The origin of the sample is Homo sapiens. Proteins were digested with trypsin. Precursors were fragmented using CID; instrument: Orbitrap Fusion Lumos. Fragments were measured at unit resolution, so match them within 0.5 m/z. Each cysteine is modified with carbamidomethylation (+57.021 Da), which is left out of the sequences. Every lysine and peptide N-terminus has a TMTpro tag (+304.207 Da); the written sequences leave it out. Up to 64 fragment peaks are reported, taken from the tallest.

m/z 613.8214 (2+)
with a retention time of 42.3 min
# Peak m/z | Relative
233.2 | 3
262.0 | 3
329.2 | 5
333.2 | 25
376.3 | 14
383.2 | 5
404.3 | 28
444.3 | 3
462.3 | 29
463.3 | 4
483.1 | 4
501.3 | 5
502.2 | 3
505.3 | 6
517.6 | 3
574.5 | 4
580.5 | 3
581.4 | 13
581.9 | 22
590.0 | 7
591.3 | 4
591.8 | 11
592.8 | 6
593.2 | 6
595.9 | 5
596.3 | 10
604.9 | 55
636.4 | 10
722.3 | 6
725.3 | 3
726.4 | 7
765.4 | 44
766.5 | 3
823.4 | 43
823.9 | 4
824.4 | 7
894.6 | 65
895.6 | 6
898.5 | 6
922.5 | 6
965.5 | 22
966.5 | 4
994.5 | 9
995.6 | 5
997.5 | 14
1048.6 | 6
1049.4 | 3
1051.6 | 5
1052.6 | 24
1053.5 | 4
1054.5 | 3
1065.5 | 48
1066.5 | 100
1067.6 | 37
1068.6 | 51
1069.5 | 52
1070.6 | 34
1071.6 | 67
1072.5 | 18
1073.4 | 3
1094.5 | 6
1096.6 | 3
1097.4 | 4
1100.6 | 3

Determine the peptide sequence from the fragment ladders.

Precursor at m/z 613.8214 and 2+, hence neutral mass 1225.628 Da.

Reading from the C-terminal end, the y series starts at water plus a proton (19.018):
y 333.2: +314.2 = a gap that fits Q + W (order open)
y 462.3: +129.1 = E
y 591.3: +129.0 = E
y 722.3: +131.0 = M
y 823.4: +101.1 = T
MH+ exceeds the last y ion by 403.2, corresponding to V with the terminal +304.21

b ladder, starting at 1.007 for a proton, read from the N-terminus:
b1 404.3: +403.3 = V with the terminal +304.21
b2 505.3: +101.0 = T
b3 636.4: +131.1 = M
b4 765.4: +129.0 = E
b5 894.6: +129.2 = E
b6 965.5: +70.9 = A
b7 1052.6: +87.1 = S
Taking water and the last b ion from MH+ leaves 156.0 = R

matched_peptide = VTMEEASR; calculated_mass = 1225.630 Da.

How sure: firm
Peak identities: 894.6: b5, 604.9: p-H2O++, 765.4: b4, 823.4: y7, 462.3: y4, 404.3: b1, 333.2: y3, 1052.6: b7, 965.5: b6, 376.3: a1, 636.4: b3, 505.3: b2, 722.3: y6, 895.6: b5 isotope, 966.5: b6 isotope, 1053.5: b7 isotope, 591.3: y5, 463.3: y4 isotope, 444.3: y4-H2O, 766.5: b4 isotope